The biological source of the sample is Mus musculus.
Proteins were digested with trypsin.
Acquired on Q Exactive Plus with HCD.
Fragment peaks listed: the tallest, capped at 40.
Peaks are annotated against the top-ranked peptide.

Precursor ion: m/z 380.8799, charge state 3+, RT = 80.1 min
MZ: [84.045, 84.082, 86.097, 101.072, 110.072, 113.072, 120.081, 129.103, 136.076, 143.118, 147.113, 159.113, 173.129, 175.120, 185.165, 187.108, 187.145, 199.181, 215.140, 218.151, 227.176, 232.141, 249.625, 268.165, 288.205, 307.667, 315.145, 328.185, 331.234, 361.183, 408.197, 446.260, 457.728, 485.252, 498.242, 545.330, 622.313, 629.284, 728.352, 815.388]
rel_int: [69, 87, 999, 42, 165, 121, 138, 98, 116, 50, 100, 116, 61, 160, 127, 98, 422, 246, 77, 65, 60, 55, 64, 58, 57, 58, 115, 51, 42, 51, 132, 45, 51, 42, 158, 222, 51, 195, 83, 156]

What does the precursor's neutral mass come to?
With 1.00728 as the proton mass, (m/z − 1.00728) × 3 = 1139.618 Da.

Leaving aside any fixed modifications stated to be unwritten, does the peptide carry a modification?
Modifications to report: none.

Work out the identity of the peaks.
84.045  imm(E-H2O)
86.097  imm(L/I)
110.072  imm(H)
159.113  int. VS-CO
175.120  y1
187.108  int. VS
199.181  a2
227.176  b2
232.141  y2
249.625  y4²⁺
315.145  y5²⁺
361.183  y3
408.197  y7²⁺
457.728  y8²⁺
498.242  y4
629.284  y5
728.352  y6
815.388  y7

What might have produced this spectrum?
LLVSVMHEGR
Confidence in the match: 99%

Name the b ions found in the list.
b2.

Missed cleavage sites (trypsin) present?
No.

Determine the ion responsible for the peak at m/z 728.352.
The signal at m/z 728.352 is annotated y6: the last 6 residues (VMHEGR), charge 1+.

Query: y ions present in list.
y1, y2, y3, y4, y5, y6, y7 and y8.